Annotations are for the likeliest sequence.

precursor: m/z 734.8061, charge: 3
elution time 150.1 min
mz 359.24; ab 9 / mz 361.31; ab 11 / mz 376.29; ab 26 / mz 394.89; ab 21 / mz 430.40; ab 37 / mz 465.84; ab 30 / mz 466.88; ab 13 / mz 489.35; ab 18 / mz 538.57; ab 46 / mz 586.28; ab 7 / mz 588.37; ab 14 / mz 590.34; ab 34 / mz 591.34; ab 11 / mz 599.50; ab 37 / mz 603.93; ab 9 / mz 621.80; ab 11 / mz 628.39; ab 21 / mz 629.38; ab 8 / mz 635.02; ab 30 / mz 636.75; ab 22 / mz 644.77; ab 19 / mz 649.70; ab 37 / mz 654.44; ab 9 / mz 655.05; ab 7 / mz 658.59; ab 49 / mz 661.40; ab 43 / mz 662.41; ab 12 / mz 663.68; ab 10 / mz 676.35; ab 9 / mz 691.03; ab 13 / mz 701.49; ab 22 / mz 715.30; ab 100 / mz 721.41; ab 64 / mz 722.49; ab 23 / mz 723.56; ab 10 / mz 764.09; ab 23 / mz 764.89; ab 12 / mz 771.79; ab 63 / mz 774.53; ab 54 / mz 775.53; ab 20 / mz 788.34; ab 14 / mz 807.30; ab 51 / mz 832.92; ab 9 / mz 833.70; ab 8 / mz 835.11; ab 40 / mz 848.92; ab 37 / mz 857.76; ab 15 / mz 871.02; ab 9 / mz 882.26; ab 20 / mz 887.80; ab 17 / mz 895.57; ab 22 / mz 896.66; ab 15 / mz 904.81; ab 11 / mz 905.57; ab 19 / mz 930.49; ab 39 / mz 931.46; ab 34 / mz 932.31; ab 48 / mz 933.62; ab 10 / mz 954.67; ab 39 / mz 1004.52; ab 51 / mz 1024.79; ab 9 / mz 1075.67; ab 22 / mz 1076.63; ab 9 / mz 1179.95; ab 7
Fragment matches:
- 715.30: b12 2+
- 771.79: b13 2+
- 774.53: y5
- 807.30: b14 2+
- 658.59: b11 2+
- 661.40: y4
- 930.49: y16 2+
- 590.34: y3
- 376.29: y1
- 895.57: b7
- 628.39: b4
- 775.53: y5 13C
- 489.35: y2
- 887.80: y6
- 857.76: b15 2+
- 896.66: b7 13C
- 788.34: y13 2+
- 662.41: y4 13C
- 591.34: y3 13C
- 1024.79: y7
- 654.44: y10 2+
- 359.24: y1-NH3
- 629.38: b4 13C
Assignment: (tmt)-LTAIPGLPVSHLLATLK(tmt)
P(correct): 99%
Matched intensity: 42%; Backbone bonds with an ion: 10 of 16; Protein: Telomere length regulation protein conserved domain-containing protein (PAPYR_6930, A0ABQ8UE57); Position in protein: 622-638; Neutral mass: 2201.396 Da; Stretches of unproven order: T2-I4, P5-L7, P8-S10

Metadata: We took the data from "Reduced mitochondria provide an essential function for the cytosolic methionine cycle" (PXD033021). Sample source (organism): Paratrimastix pyriformis. Recorded for this sample: material: cells; tmt channels: differential centrifugation subcellular fractions (LOPIT). Proteins were digested with trypsin. Instrument: Orbitrap Fusion; fragmentation: CID. Fragment m/z values are accurate only to about 0.5.